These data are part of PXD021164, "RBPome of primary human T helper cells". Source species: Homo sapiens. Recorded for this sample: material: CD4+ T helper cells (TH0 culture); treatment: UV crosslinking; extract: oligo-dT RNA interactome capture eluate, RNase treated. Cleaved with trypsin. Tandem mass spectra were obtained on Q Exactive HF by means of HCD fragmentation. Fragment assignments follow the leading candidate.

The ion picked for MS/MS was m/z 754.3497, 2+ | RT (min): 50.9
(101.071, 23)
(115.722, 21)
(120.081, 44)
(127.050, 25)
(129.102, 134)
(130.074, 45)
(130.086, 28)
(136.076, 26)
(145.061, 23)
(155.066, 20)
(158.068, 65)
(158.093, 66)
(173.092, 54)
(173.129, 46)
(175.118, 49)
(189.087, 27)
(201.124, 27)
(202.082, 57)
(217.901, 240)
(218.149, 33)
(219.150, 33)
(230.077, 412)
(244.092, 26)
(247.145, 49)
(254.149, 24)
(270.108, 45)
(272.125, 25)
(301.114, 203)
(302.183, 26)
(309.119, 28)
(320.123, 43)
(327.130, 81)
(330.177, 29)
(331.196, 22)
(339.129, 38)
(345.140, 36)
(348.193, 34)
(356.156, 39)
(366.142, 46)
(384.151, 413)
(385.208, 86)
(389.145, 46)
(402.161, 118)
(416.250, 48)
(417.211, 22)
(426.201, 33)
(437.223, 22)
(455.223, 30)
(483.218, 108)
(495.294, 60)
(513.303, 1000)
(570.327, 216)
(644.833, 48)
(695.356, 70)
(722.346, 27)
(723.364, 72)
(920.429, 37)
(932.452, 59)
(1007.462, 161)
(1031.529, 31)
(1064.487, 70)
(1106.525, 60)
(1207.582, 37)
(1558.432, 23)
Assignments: y2 +AK at 218.149, y4 +PT at 416.250, y5 +P at 513.303, y8 +YED at 920.429, y9 +S at 1007.462, y10 +V at 1106.525, y11 +T at 1207.582, b2 +(+57.02)-GD at 230.077, b3 +A at 301.114, b4 +T at 402.161, y1-H2O at 129.102, y1-NH3 at 130.086, y2-NH3 at 201.124, y5-H2O at 495.294, b4-H2O at 384.151, b5-H2O at 483.218, a2 at 202.082, AT internal at 173.092, immonium Y at 136.076
Sequence: (+57.02)-GDATVSYEDPPTAK (prob. 0.70); or GD(+57.02)ATVSYEDPPTAK (prob. 0.05); or other (prob. 0.25)
Localization is not certain.
Neutral mass: 1506.685 Da